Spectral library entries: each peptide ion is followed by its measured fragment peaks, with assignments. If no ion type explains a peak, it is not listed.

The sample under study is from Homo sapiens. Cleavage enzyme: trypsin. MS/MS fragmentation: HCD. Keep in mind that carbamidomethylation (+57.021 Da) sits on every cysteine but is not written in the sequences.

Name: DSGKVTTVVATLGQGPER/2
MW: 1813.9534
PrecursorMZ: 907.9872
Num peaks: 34
175.119 7 y1
186.124 31 internal-GK
242.077 2 b3-H2O
273.156 3 internal-SGK
283.140 4 internal-QGP
370.171 11 b4-H2O
372.224 4 internal-SGKV
384.189 2 y3-NH3
388.182 16 b4
441.209 3 y4-NH3
458.238 6 y4
459.256 7 a5
469.239 17 b5-H2O
487.251 35 b5
560.302 3 a6
570.288 4 b6-H2O
586.291 2 y5
588.297 8 b6
626.287 3 y6-NH3
643.315 10 y6
671.335 5 b7-H2O
689.343 6 b7
756.401 7 y7
770.403 6 b8-H2O
788.415 5 b8
857.448 15 y8
928.483 34 y9
1027.552 50 y10
1126.621 30 y11
1227.669 38 y12
1310.698 3 y13-H2O
1311.677 3 y13-NH3
1328.716 100 y13
1427.784 42 y14
Confidence: confident

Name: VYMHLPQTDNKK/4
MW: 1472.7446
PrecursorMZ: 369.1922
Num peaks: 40
110.071 37 imm. H
129.102 34 y1-H2O
130.086 11 y1-NH3
136.075 100 imm. Y
147.112 14 y1
186.615 6 y3-NH3^2
195.128 14 y3^2
198.123 5 internal-PQ-CO
223.155 34 internal-HL-CO
226.118 30 internal-PQ
235.143 25 a2
241.111 8 internal-MH-CO
243.145 10 internal-NK
251.150 47 internal-HL
263.137 7 b2
269.106 50 internal-MH
275.207 13 y2
360.863 8 y9^3
382.189 49 internal-MHL
389.249 27 y3
406.714 6 y7-H2O^2
415.720 31 y7^2
432.169 51 internal-YMH
442.192 13 internal-PQTD
458.899 8 y11^3
472.261 6 y8^2
503.242 7 a4
504.278 18 y4
531.240 8 b4
540.792 16 y9^2
545.252 24 internal-YMHL
587.308 6 y5-H2O
605.324 53 y5
684.327 9 internal-PQTDNK
716.357 21 y6-NH3
733.381 9 y6
812.425 10 y7-H2O
813.413 9 y7-NH3
830.434 47 y7
943.516 7 y8
Confidence: confident

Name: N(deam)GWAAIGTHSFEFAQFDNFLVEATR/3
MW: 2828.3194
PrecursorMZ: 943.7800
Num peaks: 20
259.141 24 y2-NH3
276.167 22 y2
341.123 20 b3-H2O
347.204 100 y3
359.132 37 b3
375.202 13 internal-NFL
377.143 49 internal-FDN
402.177 37 a4
430.169 38 b4
473.212 32 a5
476.246 68 y4
483.198 30 b5-H2O
501.208 60 b5
575.311 82 y5
688.397 77 y6
835.464 36 y7
932.478 23 y8-NH3
949.509 81 y8
1064.545 47 y9
1211.598 35 y10
Confidence: confident

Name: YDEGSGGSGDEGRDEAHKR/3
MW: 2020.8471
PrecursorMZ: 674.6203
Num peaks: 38
175.119 29 y1
217.082 2 internal-DE-CO
245.076 11 internal-DE
251.102 44 a2
261.085 2 b2-H2O
279.097 59 b2
302.099 8 internal-DEG
303.214 2 y2
408.141 10 b3
440.270 2 y3
465.160 3 b4
484.753 12 y8^2
511.309 10 y4
540.764 2 y9-NH3^2
549.276 41 y9^2
635.296 12 y11^2
640.354 12 y5
668.615 3 prec-H2O^3
668.948 7 prec-NH3^3
678.817 14 y12^2
698.818 2 y13-NH3^2
707.326 25 y13^2
707.828 25 y13^2 13C
727.330 2 y14-NH3^2
735.836 67 y14^2
755.382 2 y6
770.343 3 y15-H2O^2
770.843 8 y15-NH3^2
779.352 40 y15^2
798.858 8 y16-H2O^2
807.863 100 y16^2
863.382 22 y17-H2O^2
863.877 27 y17-NH3^2
872.385 70 y17^2
872.886 84 y17^2 13C
920.895 3 y18-H2O^2
921.392 7 y18-NH3^2
929.897 55 y18^2
Confidence: probable

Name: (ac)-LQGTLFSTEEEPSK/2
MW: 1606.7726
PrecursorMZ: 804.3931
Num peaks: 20
120.081 21 imm. F
128.108 35 a1
129.103 19 y1-H2O
130.087 12 y1-NH3
147.113 37 y1
156.102 37 b1
185.094 8 internal-PS
186.089 9 internal-QG
234.145 13 y2
269.125 34 internal-QGT-H2O
284.163 74 b2
287.134 11 internal-QGT
331.200 100 y3
341.182 20 b3
424.219 86 b4-H2O
442.232 21 b4
537.303 32 b5-H2O
906.399 17 y8
1053.481 18 y9
1166.565 13 y10
Confidence: confident